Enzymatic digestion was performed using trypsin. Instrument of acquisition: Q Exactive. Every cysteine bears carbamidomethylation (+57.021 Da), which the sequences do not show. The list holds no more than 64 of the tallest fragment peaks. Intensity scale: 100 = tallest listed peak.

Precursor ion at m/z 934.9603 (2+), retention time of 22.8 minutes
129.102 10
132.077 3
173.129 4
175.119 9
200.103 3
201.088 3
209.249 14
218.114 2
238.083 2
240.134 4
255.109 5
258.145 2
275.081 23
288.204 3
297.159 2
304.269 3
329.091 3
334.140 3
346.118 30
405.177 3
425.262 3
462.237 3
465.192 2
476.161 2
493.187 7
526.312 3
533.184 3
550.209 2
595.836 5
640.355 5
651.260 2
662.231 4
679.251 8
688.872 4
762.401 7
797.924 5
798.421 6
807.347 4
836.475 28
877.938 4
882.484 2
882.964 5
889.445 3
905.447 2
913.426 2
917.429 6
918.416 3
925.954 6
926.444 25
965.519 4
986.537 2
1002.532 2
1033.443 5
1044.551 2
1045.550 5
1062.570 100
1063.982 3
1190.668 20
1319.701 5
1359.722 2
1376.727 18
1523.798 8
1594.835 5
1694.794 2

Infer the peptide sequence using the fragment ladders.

The precursor m/z of 934.9603 at charge 2+ translates to a neutral mass of 1867.906 Da.

y ladder from the C-terminus, baseline water + proton = 19.018:
y1 175.119: +156.101 = R
y2 288.204: +113.085 = L/I
y3 425.262: +137.058 = H
y4 526.312: +101.050 = T
y5 640.355: +114.043 = N
y7 836.475: +196.120 = a gap that may be P + V (this step gives no order)
y8 965.519: +129.044 = E
y9 1062.570: +97.051 = P
y10 1190.668: +128.098 = K
y11 1319.701: +129.033 = E
y12 1376.727: +57.026 = G
y13 1523.798: +147.071 = F
y14 1594.835: +71.037 = A
Subtract the last y ion from the whole peptide (MH+): 274.08 = a gap that may be C(+57.02) + N (this step gives no order)

b ions: N-terminus first, starting mass one proton (1.007):
b2 275.081: +274.074 = a gap that may be C(+57.02) + N (this step gives no order)
b3 346.118: +71.037 = A
b4 493.187: +147.069 = F
b5 550.209: +57.022 = G
b6 679.251: +129.042 = E
b7 807.347: +128.096 = K
b9 1033.443: +226.096 = a gap that may be E + P (this step gives no order)
b 1694.794: +661.351 = a stretch of undetermined residues
Subtracting water and the last b ion from MH+: 156.11 = R

Partial sequence: <274.074>AFGEKPE<196.120>NTHLR. I and L are not distinguished.

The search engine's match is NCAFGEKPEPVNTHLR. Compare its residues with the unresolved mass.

The gap of 274.074 is NC[+57.0215], calculated 274.074.
The gap of 196.120 is PV, calculated 196.121.
Peptide mass: 1867.900 Da (calculated).

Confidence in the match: 0.99
Explained peaks:
ion	m/z
y1+	175.119
y2+	288.204
y3+	425.262
y4+	526.312
y5+	640.355
y7+	836.475
y8+	965.519
y9+	1062.570
y10+	1190.668
y10++	595.836
y11+	1319.701
y12+	1376.727
y12++	688.872
y13+	1523.798
y13++	762.401
y14+	1594.835
y14++	797.924
y15++	877.938
b2+	275.081
b3+	346.118
b4+	493.187
b5+	550.209
b6+	679.251
b7+	807.347
b9+	1033.443
b15+	1694.794
y9-H2O+	1044.551
y9-NH3+	1045.550
b3-NH3+	329.091
b4-NH3+	476.161
b5-NH3+	533.184
b6-NH3+	662.231
a4+	465.192
a6+	651.260
precursor-H2O++	925.954
precursor-NH3++	926.444
internal EK-H2O	240.134
internal EK	258.145
internal FGE	334.140
internal AFGE	405.177
internal FGEK	462.237
y14++ M+1	798.421